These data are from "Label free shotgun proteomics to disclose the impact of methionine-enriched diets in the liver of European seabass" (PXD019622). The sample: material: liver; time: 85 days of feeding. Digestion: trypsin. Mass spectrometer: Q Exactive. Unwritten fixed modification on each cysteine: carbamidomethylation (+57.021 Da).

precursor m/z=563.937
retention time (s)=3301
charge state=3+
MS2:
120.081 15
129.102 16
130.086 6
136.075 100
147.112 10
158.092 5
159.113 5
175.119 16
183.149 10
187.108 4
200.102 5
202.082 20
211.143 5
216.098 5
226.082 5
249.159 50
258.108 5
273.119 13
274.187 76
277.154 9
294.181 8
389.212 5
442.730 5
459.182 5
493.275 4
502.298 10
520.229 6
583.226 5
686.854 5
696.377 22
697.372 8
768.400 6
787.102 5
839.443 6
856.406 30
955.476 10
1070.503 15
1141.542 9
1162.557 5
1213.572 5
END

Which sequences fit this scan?
LYSNAADVCGHLDVR (prob. 0.99)

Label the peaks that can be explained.
136.08  immonium Y
158.09  y1-NH3
175.12  y1
202.08  internal SN
249.16  a2
258.11  internal AAD
273.12  internal SNA
274.19  y2
277.15  b2
389.21  y3
502.30  y4
696.38  y6
856.41  y7
955.48  y8
1070.50  y9
1141.54  y10

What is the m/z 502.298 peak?
The peak at m/z 502.298 is y4: the last 4 residues (LDVR), charge 1+.